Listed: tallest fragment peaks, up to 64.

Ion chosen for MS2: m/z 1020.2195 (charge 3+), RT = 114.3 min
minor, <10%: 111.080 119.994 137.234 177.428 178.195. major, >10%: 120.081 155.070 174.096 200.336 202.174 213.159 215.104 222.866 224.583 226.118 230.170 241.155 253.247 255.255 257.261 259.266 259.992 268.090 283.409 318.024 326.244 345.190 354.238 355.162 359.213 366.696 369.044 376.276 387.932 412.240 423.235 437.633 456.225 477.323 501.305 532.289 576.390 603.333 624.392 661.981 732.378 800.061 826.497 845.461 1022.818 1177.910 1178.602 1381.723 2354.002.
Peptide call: (tmt)-EPFELFADVDASVLDELLTTFTK(tmt)
Probability correct: 90%
Formula: C136[13C]8H222N26[15N]2O44
Calculated mass: 3057.6204 Da
Mass error: +5.3 ppm
Bonds covered: 8 of 22
Stretches of unproven order: P2-F3, F6-D8, V9-T20
Fragment annotation:
imm F	120.081
intact tag	230.170
b(1)	359.213
y(1)	376.276
y(2)	477.323
b(3)	603.333
y(3)	624.392
b(4)	732.378
b(5)	845.461
b(8)	1178.602

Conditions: Taxonomy: Lathyrus oleraceus subsp. oleraceus. Proteins were cut into peptides with trypsin. Note that the instrument was Q Exactive.